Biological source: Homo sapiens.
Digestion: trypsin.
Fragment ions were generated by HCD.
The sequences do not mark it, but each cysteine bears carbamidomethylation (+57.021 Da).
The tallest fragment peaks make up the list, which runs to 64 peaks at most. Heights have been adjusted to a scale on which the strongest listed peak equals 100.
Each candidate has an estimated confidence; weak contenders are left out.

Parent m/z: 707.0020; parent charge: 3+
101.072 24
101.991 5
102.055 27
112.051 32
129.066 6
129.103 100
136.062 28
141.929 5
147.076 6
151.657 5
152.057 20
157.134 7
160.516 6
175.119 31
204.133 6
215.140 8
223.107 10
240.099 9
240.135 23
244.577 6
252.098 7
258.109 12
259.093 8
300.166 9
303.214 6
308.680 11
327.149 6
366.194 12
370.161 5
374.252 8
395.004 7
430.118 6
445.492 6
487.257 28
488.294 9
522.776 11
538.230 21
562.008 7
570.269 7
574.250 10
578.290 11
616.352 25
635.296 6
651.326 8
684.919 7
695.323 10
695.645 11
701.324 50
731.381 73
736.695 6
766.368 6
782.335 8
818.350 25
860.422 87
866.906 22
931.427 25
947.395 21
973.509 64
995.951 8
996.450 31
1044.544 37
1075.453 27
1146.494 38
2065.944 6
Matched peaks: y(1) +R 175.12, y(2) +K 303.21, y(3) +A 374.25, y(4) +N 488.29, y(5) +Q 616.35, y(5)^2 308.68, y(6) +D 731.38, y(6)^2 366.19, y(7) +E 860.42, y(8) +L 973.51, y(8)^2 487.26, y(9) +A 1044.54, y(9)^2 522.78, y(11)^2 +EQ 651.33, y(13)^2 +TE 766.37, y(15)^2 +NS 866.91, y(16)^2 +E 931.43, y(17)^2 +E 995.95, b(7) 818.35, b(8) +E 947.40, b(9) +Q 1075.45, b(9)^2 538.23, b(10) +A 1146.49, y(5)-NH3^2 300.17, y(10)-NH3^2 578.29, b(2)-H2O 240.14, b(3)-NH3 370.16, p-NH3^3 701.32, int(EQ-H2O) 240.10, int(EQ) 258.11, int(EE) 259.09, immonium Q 101.07, immonium E 102.06
Possible sequences:
* KEENSTEEQALEDQNAKR (confidence 0.99)
Mods: none | Elemental formula: C84H139N27O37 | Theoretical neutral mass: 2117.9825 Da | Error: +0.8 ppm | Intensity explained: 67% | Protein match: Something about silencing protein 10 (UTP3, Q9NQZ2) | Residues: 392-409 | Neutral mass: 2117.984 Da | Order not shown by the fragments: N4-S5, T6-E7